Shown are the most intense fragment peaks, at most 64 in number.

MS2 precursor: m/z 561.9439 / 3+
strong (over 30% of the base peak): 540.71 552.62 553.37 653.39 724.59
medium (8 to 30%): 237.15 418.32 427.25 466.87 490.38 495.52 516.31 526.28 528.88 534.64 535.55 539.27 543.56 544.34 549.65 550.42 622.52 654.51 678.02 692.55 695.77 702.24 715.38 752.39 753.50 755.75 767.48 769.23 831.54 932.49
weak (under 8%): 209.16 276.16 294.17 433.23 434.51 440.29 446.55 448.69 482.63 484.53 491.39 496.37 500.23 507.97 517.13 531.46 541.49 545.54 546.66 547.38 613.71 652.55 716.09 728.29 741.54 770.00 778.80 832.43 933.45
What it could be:
1) [Carbamidomethyl]-HVPVYVTEDM[Oxidation]VGHK [outside chance, 25%]
2) H[Carbamidomethyl]VPVYVTEDM[Oxidation]VGHK [outside chance, 15%]
3) none of these [uncertain, 60%]
The fragments leave the site open.
Matched peaks under the best match: 276.16 [b_2-H2O], 294.17 [b_2], 418.32 [b_7-H2O 2+], 427.25 [b_7 2+], 440.29 [y_4], 466.87 [y_8 2+], 490.38 [b_4], 491.39 [b_4 iso1], 516.31 [y_9 2+], 549.65 [b_9 2+], 653.39 [b_5], 654.51 [b_5 iso1], 695.77 [y_12 2+], 702.24 [y_6], 752.39 [b_6], 753.50 [b_6 iso1], 831.54 [y_7], 832.43 [y_7 iso1], 932.49 [y_8], 933.45 [y_8 iso1]

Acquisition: The analysed material came from Staphylococcus aureus subsp. aureus str. Newman. Sample conditions: strain: Newman; material: cells; medium: chemically defined medium without methionine; treatment: methionine addition after methionine deprivation; dose: 10 mM methionine; time: 60 min after methionine addition; method: Orbitrap Elite, label-free. The digestion used trypsin. Ion dissociation was performed by CID. Expect fragment mass errors of up to 0.5 m/z.